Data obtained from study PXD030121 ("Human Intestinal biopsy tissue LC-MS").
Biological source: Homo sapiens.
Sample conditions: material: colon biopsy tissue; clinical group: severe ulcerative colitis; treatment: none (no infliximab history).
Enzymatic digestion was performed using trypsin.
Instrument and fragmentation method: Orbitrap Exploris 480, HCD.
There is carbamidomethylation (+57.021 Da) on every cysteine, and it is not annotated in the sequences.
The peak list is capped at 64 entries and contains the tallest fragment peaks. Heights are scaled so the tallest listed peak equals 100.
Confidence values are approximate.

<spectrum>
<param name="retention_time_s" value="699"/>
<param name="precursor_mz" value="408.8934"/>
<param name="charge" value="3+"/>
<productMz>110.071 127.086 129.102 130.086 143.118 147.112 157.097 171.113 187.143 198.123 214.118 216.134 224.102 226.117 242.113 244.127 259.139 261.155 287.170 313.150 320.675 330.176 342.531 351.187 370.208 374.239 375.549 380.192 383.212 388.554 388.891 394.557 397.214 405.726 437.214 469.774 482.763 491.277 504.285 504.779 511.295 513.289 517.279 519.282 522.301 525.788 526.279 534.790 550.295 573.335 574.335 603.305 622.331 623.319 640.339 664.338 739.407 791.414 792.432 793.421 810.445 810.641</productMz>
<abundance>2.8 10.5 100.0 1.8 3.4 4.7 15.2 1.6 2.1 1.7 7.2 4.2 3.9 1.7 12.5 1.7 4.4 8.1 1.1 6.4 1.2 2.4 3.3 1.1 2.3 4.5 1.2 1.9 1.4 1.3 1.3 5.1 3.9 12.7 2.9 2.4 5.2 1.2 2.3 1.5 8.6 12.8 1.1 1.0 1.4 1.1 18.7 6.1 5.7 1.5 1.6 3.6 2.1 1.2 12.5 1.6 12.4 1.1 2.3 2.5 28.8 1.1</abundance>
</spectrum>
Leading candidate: GVSK(carb)AVEHINK
Chance of being right: 90%
Elemental formula: C52H89N17O17 | Theoretical neutral mass: 1223.6622 Da | Protein match: Alpha-enolase (ENO1, P06733) | Location: 61-71 | Taxon: Homo sapiens | Measured neutral mass: 1223.658 Da | Residues whose order the peaks leave open: G1-V2
Fragment assignments: a2 at 129.102, y7 at 810.445, y9-17^2 at 526.279, b2 at 157.097, y7^2 at 405.726, y5 at 640.339, y6 at 739.407, y4 at 511.295, y2 at 261.155, y9^2 at 534.790, b9^2 at 482.763, y1 at 147.112, y3 at 374.239, internal-SK(carb) at 259.139, a3 at 216.134, b4-18 at 397.214, internal-AV-28 at 143.118, internal-AVEH at 437.214, imm H at 110.071, y7-17 at 793.421, internal-SK(carb)A at 330.176, y7-18 at 792.432, y6^2 at 370.208, y5-18 at 622.331, internal-EHI at 380.192, y1-17 at 130.086, b3-18 at 226.117, b3 at 244.127, internal-AV at 171.113, y5-17 at 623.319, y5^2 at 320.675, y8^2 at 491.277, y9-18^2 at 525.788